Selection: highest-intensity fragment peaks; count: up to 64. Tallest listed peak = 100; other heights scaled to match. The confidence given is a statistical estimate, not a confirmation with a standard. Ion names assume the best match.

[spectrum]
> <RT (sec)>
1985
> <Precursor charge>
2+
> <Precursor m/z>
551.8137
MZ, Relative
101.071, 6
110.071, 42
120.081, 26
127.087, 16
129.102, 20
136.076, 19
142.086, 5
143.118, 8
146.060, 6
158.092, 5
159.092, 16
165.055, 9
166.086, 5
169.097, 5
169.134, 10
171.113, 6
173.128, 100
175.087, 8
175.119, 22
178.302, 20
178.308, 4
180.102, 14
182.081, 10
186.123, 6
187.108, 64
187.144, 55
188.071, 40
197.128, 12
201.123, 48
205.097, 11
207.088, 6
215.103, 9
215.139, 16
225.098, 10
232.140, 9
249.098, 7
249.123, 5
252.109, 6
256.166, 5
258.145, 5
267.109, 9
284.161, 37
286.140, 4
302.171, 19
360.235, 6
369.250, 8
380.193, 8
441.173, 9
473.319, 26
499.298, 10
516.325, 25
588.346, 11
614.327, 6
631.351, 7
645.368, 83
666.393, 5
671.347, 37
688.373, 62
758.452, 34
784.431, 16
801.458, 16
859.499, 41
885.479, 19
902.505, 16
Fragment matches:
* 175.119 = y1 +R
* 232.140 = y2 +G
* 516.325 = y4 +LK[+43.0058]
* 631.351 = y5 +D
* 688.373 = y6 +G
* 801.458 = y7 +I
* 902.505 = y8 +T
* 201.123 = b2 +SL
* 302.171 = b3 +T
* 158.092 = y1-NH3
* 499.298 = y4-NH3
* 614.327 = y5-NH3
* 671.347 = y6-NH3
* 784.431 = y7-NH3
* 885.479 = y8-NH3
* 284.161 = b3-H2O
* 173.128 = a2
* 286.140 = int. IGD
Assignment: SLTIGDLK[+43.0058]GR, 70%; alternatively another sequence or form, 30%
Precursor neutral mass: 1101.613 Da

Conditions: Sample: Scylla paramamosain. Peptides were generated by digestion with trypsin. The mass spectrometer used was Orbitrap Fusion Lumos, with HCD as the fragmentation method.